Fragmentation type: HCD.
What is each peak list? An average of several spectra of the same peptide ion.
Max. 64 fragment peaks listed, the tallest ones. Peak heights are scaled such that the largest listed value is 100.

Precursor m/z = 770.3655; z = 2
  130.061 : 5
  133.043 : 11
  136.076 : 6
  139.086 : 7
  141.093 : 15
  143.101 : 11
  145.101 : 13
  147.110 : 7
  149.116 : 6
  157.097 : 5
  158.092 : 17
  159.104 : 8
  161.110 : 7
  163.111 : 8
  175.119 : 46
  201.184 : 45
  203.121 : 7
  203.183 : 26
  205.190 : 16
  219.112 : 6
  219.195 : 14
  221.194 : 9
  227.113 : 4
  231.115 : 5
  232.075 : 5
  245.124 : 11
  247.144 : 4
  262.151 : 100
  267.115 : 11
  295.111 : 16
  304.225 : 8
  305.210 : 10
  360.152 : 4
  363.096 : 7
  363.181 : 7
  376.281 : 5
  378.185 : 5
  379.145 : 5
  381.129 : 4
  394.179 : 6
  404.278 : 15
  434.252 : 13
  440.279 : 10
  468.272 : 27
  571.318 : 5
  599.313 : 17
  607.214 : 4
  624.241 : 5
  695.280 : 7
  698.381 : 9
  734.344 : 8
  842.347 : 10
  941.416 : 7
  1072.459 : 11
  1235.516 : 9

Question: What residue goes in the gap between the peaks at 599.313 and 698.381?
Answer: Spacing 99.068 -> valine (V), residue mass 99.068.

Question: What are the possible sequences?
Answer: {"(+304.21)-YMVFAC(+57.02)SDSR": "firm"}

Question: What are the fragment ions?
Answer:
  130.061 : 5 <none>
  133.043 : 11 <imm C(cam)>
  136.076 : 6 <imm Y>
  139.086 : 7 <none>
  141.093 : 15 <none>
  143.101 : 11 <none>
  145.101 : 13 <none>
  147.110 : 7 <none>
  149.116 : 6 <none>
  157.097 : 5 <none>
  158.092 : 17 <y(1)-NH3>
  159.104 : 8 <none>
  161.110 : 7 <none>
  163.111 : 8 <none>
  175.119 : 46 <y(1)>
  201.184 : 45 <none>
  203.121 : 7 <int. MV-CO>
  203.183 : 26 <none>
  205.190 : 16 <none>
  219.112 : 6 <int. FA>
  219.195 : 14 <none>
  221.194 : 9 <none>
  227.113 : 4 <none>
  231.115 : 5 <int. MV>
  232.075 : 5 <int. AC(+57.02)>
  245.124 : 11 <y(2)-NH3>
  247.144 : 4 <int. VF>
  262.151 : 100 <y(2)>
  267.115 : 11 <none>
  295.111 : 16 <none>
  304.225 : 8 <none>
  305.210 : 10 <cleaved tag>
  360.152 : 4 <y(3)-NH3>
  363.096 : 7 <int. C(+57.02)SD>
  363.181 : 7 <none>
  376.281 : 5 <none>
  378.185 : 5 <int. MVF>
  379.145 : 5 <int. FAC(+57.02)>
  381.129 : 4 <none>
  394.179 : 6 <none>
  404.278 : 15 <none>
  434.252 : 13 <none>
  440.279 : 10 <a(1)>
  468.272 : 27 <b(1)>
  571.318 : 5 <a(2)>
  599.313 : 17 <b(2)>
  607.214 : 4 <y(5)-NH3>
  624.241 : 5 <y(5)>
  695.280 : 7 <y(6)>
  698.381 : 9 <b(3)>
  734.344 : 8 <none>
  842.347 : 10 <y(7)>
  941.416 : 7 <y(8)>
  1072.459 : 11 <y(9)>
  1235.516 : 9 <none>

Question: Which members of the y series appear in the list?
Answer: y1, y2, y5, y6, y7, y8 and y9.

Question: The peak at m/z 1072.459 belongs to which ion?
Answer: The peak at m/z 1072.459 comes from y(9), that is, the last 9 residues (MVFACSDSR), charge 1+.